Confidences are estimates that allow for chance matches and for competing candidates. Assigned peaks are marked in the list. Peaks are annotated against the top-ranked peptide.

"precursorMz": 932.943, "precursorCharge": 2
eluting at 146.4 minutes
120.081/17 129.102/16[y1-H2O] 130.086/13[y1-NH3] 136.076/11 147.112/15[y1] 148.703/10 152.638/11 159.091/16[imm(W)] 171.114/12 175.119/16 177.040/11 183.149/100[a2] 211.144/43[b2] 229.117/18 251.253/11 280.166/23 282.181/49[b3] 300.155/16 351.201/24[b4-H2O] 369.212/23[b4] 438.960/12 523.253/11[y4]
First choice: PIASLWETWEEM(ox)QTK - 85%
Modifications: oxidation on M12
Bond coverage: 5 of 14
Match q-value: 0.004
Organism: Proteus mirabilis
Residues whose order the peaks leave open: P1-I2, L5-E11, M12-T14

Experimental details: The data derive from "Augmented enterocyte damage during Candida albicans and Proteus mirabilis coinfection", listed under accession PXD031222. The study covers Candida albicans and Proteus mirabilis HI4320. Recorded for this sample: strain: HI4320; medium: KBM cell culture medium; treatment: none (unconditioned medium); time: 5 h. Proteolytic enzyme: trypsin. For these measurements the instrument was Q Exactive HF.